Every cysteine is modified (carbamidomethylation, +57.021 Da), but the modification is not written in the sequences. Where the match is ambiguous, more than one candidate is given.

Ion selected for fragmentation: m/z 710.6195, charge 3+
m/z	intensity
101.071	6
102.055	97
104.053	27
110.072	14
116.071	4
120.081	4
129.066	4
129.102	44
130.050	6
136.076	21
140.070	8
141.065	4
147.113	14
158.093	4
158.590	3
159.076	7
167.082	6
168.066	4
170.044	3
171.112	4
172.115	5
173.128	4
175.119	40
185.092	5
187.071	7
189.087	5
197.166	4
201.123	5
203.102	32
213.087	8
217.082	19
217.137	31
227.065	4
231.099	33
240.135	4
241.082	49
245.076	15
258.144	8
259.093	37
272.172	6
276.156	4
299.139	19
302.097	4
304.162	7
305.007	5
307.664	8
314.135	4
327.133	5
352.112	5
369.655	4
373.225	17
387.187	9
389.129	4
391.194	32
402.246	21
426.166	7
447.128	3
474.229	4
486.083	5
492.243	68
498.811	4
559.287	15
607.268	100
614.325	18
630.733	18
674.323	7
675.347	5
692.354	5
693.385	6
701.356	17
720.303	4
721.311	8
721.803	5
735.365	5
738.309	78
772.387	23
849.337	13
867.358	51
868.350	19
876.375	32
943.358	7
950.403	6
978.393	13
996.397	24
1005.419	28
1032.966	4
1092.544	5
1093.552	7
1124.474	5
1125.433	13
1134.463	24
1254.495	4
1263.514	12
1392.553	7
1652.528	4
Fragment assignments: 102.055 Imm-E, 104.053 Imm-M, 158.093 y1-NH3+, 159.076 int(GE-CO), 171.112 int(LG), 175.119 y1+, 187.071 int(GE), 189.087 int(TS), 217.082 int(DT), 227.065 int(ED-H2O), 231.099 int(EE-CO), 241.082 int(EE-H2O), 245.076 int(ED), 259.093 int(EE), 302.097 int(GED), 304.162 y2+, 369.655 y6++, 373.225 b3+, 389.129 int(GEDS), 391.194 y3+, 474.229 y4-H2O+, 492.243 y4+, 559.287 b5+, 607.268 y5+, 674.323 b6+, 720.303 y6-H2O+, 738.309 y6+, 849.337 y7-H2O+, 867.358 y7+, 876.375 b8+, 978.393 y8-H2O+, 996.397 y8+, 1005.419 b9+, 1125.433 y9+, 1134.463 b10+, 1254.495 y10+, 1263.514 b11+, 1392.553 b12+
Ranked matches:
1) KMLGEDSDEEEEMDTSER: confident, 99%
Mods: none; Molecular formula: C82H132N22O40S2; Mass error: -2.2 ppm; Cleavages seen: 13 of 17; Protein match: Kanadaptin (SLC4A1AP, Q9BWU0); Taxon: Homo sapiens; Residues whose order the peaks leave open: K1-L3, G4-E5, S7-D8

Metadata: The origin of the sample is Homo sapiens. Recorded for this sample: material: kidney tissue; method: LC-MS/MS, Q Exactive HF. Digestion was done with trypsin. Fragmented by HCD.